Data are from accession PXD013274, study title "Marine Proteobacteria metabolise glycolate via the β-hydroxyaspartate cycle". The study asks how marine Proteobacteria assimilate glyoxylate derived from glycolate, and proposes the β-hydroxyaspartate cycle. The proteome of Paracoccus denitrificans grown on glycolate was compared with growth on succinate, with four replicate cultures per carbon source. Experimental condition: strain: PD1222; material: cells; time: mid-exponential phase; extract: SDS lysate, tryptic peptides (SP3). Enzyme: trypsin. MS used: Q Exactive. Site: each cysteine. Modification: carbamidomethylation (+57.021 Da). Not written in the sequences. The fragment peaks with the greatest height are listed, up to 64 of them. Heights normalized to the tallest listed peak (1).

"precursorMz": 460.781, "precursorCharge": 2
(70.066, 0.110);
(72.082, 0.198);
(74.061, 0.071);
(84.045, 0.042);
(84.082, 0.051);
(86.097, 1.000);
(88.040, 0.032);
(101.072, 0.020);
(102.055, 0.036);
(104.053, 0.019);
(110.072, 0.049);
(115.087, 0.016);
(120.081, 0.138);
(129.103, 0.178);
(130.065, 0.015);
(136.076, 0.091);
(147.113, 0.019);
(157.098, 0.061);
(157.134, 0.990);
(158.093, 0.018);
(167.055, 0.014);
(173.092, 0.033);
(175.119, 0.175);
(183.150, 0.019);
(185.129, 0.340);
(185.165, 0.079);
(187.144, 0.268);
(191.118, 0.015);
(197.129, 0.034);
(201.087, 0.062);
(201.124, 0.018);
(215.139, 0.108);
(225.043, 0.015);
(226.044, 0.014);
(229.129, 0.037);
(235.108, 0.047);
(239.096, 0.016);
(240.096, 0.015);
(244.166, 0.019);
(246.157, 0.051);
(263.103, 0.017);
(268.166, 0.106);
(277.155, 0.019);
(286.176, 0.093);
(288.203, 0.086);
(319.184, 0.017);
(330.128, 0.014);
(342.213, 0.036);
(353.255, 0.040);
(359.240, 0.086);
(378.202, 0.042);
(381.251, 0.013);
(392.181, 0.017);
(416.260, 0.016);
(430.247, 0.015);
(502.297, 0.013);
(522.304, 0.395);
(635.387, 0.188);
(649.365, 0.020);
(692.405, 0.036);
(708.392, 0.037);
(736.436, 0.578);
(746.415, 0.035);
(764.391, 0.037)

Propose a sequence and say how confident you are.
AITLYLAR
Confidence: 99%

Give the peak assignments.
m/z 74.061: immonium T
m/z 86.097: immonium L/I
m/z 136.076: immonium Y
m/z 157.134: a(2)
m/z 158.093: y(1)-17
m/z 175.119: y(1)
m/z 185.129: b(2)
m/z 187.144: int. IT-28
m/z 197.129: int. IT-18
m/z 215.139: int. IT
m/z 229.129: y(2)-17
m/z 246.157: y(2)
m/z 268.166: b(3)-18
m/z 277.155: int. LY
m/z 286.176: b(3)
m/z 342.213: y(3)-17
m/z 359.240: y(3)
m/z 378.202: int. TLY
m/z 381.251: b(4)-18
m/z 416.260: y(7)-18^2
m/z 522.304: y(4)
m/z 635.387: y(5)
m/z 736.436: y(6)

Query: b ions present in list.
b2 and b3.

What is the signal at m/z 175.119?
The ion observed at m/z 175.119 is y(1). It represents the last residue (R), charge 1+.

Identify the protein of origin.
Short-chain dehydrogenase/reductase SDR (Pden_2311, A1B4F8), residues 15 to 22.

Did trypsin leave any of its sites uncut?
No missed sites.